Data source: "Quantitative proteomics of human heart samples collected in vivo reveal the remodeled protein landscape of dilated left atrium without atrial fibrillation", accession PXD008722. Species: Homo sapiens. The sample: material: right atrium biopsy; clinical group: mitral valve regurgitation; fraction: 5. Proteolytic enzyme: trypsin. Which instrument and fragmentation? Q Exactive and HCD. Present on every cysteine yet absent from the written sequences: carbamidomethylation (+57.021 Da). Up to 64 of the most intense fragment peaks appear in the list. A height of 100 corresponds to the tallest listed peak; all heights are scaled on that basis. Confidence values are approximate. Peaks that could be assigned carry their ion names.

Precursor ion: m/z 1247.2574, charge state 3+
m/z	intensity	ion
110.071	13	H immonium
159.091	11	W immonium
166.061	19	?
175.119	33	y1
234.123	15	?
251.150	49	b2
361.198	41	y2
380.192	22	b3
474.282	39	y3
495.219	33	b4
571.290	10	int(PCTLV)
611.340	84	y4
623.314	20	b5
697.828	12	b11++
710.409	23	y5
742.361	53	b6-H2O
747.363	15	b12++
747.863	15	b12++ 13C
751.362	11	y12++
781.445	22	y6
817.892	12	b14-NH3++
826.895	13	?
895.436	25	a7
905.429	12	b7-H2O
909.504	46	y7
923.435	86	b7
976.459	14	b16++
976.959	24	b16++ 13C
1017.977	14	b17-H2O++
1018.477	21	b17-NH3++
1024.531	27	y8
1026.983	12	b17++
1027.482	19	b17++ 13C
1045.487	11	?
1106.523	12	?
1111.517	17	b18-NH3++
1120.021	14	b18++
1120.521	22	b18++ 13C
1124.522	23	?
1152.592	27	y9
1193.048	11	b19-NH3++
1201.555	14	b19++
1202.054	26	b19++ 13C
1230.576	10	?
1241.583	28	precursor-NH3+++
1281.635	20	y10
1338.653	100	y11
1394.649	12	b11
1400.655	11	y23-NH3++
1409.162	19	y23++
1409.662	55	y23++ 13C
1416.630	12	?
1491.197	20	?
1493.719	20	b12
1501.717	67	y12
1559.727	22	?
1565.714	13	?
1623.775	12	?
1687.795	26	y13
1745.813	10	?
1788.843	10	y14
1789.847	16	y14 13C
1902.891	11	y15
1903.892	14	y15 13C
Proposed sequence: IHEDKHYPCTLVGTWNTWYGEQDQAVHLWR (prob. 99%)
Chemical formula: C170H239N47O48S
Monoisotopic mass: 3738.7426 Da
Mass error: +2.1 ppm
Bond coverage: 22 of 29
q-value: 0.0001
Source protein: Protein NipSnap homolog 2 (NIPSNAP2, O75323)
Organism: Homo sapiens
Neutral mass: 3738.750 Da
Order not fixed by the main ion series: I1-H2, H6-Y7, P8-L11, G13-W15